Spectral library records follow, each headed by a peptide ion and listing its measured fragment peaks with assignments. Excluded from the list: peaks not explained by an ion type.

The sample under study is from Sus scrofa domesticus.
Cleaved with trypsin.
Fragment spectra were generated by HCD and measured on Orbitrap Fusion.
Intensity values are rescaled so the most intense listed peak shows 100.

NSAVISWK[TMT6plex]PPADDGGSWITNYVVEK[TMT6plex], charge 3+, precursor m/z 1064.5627
159.09   13 "imm. W"; 185.06   6 "b2-NH3"; 202.08   38 "b2"; 215.14   4 "internal-IT";
216.10   5 "internal-TN"; 230.17   100 "tag ion"; 245.12   6 "a3"; 255.11   10 "b3-H2O";
256.09   6 "b3-NH3"; 273.12   48 "b3"; 372.19   27 "b4"; 376.28   50 "y1";
381.18   7 "internal-PPAD"; 496.21   9 "internal-PPADD"; 505.32   34 "y2"; 544.34   6 "internal-WK[TMT6plex]";
604.39   40 "y3"; 631.38   21 "internal-SWK[TMT6plex]"; 703.46   30 "y4"; 744.46   14 "internal-ISWK[TMT6plex]";
866.52   17 "y5"; 980.56   15 "y6"; 1039.03   12 "y17(2+)"; 1039.53   17 "y17(2+)+i";
1081.61   21 "y7"; 1115.64   23 "b8"; 1194.69   5 "y8"
Reliability: 99%